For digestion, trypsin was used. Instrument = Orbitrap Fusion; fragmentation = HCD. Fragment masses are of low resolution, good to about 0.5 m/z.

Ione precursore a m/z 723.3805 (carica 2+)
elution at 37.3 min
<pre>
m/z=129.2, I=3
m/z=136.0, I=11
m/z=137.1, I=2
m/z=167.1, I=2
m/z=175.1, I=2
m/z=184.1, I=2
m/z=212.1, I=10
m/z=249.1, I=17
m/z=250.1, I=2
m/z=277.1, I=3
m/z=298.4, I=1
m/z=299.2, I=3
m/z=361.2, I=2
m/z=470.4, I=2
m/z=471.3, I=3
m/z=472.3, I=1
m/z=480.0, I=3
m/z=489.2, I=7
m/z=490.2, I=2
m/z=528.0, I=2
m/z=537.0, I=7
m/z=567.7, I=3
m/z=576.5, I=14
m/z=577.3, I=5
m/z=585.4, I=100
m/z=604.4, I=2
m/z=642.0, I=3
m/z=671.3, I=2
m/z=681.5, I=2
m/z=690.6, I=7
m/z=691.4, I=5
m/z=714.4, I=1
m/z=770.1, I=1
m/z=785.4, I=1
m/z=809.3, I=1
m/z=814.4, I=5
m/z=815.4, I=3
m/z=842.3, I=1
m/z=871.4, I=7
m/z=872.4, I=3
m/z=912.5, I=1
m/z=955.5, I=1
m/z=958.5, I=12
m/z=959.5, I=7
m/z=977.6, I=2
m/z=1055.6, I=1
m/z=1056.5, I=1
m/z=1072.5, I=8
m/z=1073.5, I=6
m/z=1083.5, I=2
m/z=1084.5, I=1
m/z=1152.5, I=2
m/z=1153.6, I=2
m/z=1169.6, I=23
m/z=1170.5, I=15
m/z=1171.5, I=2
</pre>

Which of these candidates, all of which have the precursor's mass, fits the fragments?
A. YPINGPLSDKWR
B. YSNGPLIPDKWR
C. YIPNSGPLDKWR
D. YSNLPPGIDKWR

YIPNSGPLDKWR, option C.

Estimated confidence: 0.99
Interpreted peaks: y10^2 (585.4); y10 (1169.6); a2 (249.1); y10 iso1 (1170.5); y10-H2O^2 (576.5); y8 (958.5); y9 (1072.5); y9^2 (537.0); y3 (489.2); y7 (871.4); y8 iso1 (959.5); y9 iso1 (1073.5); b2 (277.1); y11^2 (642.0); y7 iso1 (872.4); y10-NH3 (1152.5); y1 (175.1); y4 (604.4); y2 (361.2); y3 iso1 (490.2); y10-NH3 iso1 (1153.6)